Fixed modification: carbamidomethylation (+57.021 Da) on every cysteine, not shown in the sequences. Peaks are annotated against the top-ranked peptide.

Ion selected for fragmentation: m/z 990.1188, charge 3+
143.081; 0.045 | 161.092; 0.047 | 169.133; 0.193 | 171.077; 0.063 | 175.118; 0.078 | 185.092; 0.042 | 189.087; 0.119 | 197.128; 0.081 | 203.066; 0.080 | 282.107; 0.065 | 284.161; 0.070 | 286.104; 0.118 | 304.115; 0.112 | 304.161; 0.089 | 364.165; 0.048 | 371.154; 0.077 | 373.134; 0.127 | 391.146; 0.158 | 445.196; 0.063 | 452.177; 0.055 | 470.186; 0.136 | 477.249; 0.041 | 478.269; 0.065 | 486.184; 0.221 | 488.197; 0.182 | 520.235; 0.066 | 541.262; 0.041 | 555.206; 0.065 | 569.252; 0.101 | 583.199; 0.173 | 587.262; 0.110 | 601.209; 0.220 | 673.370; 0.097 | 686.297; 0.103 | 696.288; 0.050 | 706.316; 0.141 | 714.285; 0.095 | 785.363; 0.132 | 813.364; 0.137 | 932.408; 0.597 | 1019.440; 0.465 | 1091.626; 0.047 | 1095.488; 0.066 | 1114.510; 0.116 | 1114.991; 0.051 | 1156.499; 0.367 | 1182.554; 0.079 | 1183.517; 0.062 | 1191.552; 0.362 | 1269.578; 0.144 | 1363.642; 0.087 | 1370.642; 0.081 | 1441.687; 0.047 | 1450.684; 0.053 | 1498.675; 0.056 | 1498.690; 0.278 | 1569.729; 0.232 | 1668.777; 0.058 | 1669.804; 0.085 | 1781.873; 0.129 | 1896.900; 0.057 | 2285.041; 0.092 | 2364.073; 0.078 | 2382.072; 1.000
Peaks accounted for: y1 at 175.118, y2 at 304.161, y4 at 520.235, y5 at 706.316, y7 at 932.408, y8 at 1019.440, y9 at 1156.499, y10 at 1269.578, y11 at 1370.642, y12 at 1441.687, y13 at 1498.690, y14 at 1569.729, y14^2+ at 785.363, y15 at 1668.777, y16 at 1781.873, y17 at 1896.900, y20^2+ at 1114.510, y21 at 2285.041, y22 at 2382.072, y22^2+ at 1191.552, b2 at 189.087, b3 at 304.115, b4 at 391.146, b5 at 488.197, b6 at 587.262, y22-H2O at 2364.073, y22-H2O^2+ at 1182.554, b2-H2O at 171.077, b3-H2O at 286.104, b4-H2O at 373.134, b5-H2O at 470.186, b6-H2O at 569.252, a2 at 161.092, internal-PV-CO at 169.133, internal-SP at 185.092, internal-PV at 197.128, internal-DS at 203.066, internal-SPV at 284.161, internal-PGSE at 371.154, internal-PGSED at 486.184, internal-PGSEDD at 601.209
First choice: STDSPVPGSEDDLVAGATLHSPEWSEER
Match confidence: near certain
PTMs: none; Error: -0.8 ppm; Share of listed intensity explained: 81%; Cleavages seen: 22 of 27; Order taken from the database: S1-T2, S9-D11, P22-E23, S25-E26

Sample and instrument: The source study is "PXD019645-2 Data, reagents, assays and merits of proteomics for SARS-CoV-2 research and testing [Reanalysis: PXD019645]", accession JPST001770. The sample was digested using trypsin. Instrument = Orbitrap Fusion Lumos.